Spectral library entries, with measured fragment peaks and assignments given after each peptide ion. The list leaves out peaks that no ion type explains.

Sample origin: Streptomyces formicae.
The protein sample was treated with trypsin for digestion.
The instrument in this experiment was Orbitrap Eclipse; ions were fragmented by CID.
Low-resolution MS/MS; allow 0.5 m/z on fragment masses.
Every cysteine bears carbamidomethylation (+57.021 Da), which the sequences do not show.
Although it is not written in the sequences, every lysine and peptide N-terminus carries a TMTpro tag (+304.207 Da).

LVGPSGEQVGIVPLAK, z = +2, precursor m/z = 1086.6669
mz:418.26 int:10 = b1, mz:451.27 int:10 = y1, mz:517.42 int:10 = b2, mz:522.42 int:9 = y2, mz:574.30 int:4 = b3, mz:732.44 int:91 = y4
mz:733.48 int:17 = y4 M+1, mz:831.53 int:21 = y5, mz:944.55 int:10 = y6 or b7, mz:1001.61 int:36 = y7, mz:1002.59 int:5 = y7 M+1, mz:1072.49 int:9 = b8
mz:1100.67 int:5 = y8, mz:1171.65 int:30 = b9, mz:1172.54 int:4 = b9 M+1, mz:1228.72 int:13 = y9, mz:1341.76 int:27 = b11, mz:1342.68 int:10 = b11 M+1
mz:1440.75 int:100 = b12, mz:1441.78 int:33 = b12 M+1, mz:1598.85 int:7 = y13, mz:1650.95 int:5 = b14, mz:1651.84 int:5 = b14 M+1, mz:1655.91 int:22 = y14
mz:1656.93 int:7 = y14 M+1, mz:1721.93 int:7 = b15, mz:1754.92 int:9 = y15, mz:1755.88 int:4 = y15 M+1
Certainty: almost certain